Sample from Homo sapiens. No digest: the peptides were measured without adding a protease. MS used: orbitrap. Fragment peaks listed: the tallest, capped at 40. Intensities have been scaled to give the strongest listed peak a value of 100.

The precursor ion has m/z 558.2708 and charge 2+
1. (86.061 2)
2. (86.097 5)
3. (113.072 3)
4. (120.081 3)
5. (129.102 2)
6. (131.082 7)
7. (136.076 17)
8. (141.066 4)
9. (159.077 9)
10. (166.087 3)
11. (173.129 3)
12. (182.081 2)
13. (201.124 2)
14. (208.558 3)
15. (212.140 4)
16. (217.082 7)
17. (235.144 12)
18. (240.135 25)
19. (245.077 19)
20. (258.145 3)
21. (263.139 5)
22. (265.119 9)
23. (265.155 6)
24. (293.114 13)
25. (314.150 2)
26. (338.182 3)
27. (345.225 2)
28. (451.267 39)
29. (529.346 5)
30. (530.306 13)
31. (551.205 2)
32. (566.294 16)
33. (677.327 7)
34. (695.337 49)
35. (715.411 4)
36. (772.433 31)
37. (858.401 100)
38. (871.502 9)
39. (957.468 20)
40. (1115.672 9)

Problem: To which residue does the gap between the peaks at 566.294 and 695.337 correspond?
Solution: Between the peaks lies a gap of 129.043, matching glutamate (E), for which the residue mass is 129.043.

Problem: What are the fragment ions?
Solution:
- y1, 182.081
- y2, 338.182
- y3, 451.267
- y4, 566.294
- y5, 695.337
- y6, 858.401
- y7, 957.468
- b2, 159.077
- b3, 258.145
- y5-H2O, 677.327
- b2-H2O, 141.066
- b3-H2O, 240.135
- a2, 131.082
- int(TV-CO), 173.129
- int(TV), 201.124
- int(ED-CO), 217.082
- int(VY-CO), 235.144
- int(ED), 245.077
- int(VY), 263.139
- int(YE-CO), 265.119
- int(YE), 293.114
- immonium L/I, 86.097
- immonium Y, 136.076

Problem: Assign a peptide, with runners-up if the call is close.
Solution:
  GTVYEDLRY (confident, 99%)

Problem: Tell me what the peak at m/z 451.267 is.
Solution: m/z: 451.267 | Ion: y3 | Description: the last 3 residues (LRY), charge 1+

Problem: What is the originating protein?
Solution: Ubiquitin-conjugating enzyme E2 C (UBE2C, O00762), residues 71 to 79.

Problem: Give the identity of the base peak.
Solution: m/z 858.401 is labelled y6, which refers to the last 6 residues (YEDLRY), charge 1+.